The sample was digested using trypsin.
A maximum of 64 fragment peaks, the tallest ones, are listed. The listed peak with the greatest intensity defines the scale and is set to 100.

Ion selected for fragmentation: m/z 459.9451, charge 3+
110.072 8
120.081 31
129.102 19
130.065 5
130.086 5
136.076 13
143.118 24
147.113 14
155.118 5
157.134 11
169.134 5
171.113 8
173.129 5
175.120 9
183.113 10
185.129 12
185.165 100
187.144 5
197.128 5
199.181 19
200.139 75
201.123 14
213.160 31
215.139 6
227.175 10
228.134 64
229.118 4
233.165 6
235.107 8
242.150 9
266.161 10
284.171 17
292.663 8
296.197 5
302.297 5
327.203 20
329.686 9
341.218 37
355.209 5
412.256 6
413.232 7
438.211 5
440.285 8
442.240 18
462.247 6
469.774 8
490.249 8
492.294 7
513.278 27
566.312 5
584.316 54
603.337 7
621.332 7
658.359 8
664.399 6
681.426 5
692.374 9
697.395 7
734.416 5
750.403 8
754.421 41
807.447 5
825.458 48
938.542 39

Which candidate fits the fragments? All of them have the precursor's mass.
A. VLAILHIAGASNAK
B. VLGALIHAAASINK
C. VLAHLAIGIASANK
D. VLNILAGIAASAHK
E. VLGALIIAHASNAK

D. Ion matches (b and y): 2 for A, 4 for B, 3 for C, 17 for D and 3 for E.

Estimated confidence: high
Assigned peaks: {"y1": 147.113, "y2": 284.171, "y3": 355.209, "y4": 442.240, "y5": 513.278, "y6": 584.316, "y6++": 292.663, "y7": 697.395, "y8": 754.421, "y9": 825.458, "y9++": 413.232, "y10": 938.542, "y10++": 469.774, "b2": 213.160, "b3": 327.203, "b4": 440.285, "b7": 681.426, "y1-H2O": 129.102, "y1-NH3": 130.086, "y2-H2O": 266.161, "y9-H2O": 807.447, "b7-NH3": 664.399, "a2": 185.165, "internal GI-CO": 143.118, "internal LA-CO": 157.134, "internal GI": 171.113, "internal LA": 185.129, "internal IL-CO": 199.181, "internal LN-CO": 200.139, "internal IL": 227.175, "internal LN": 228.134, "internal LAG": 242.150, "internal LNI": 341.218, "internal NILA": 412.256, "immonium H": 110.072}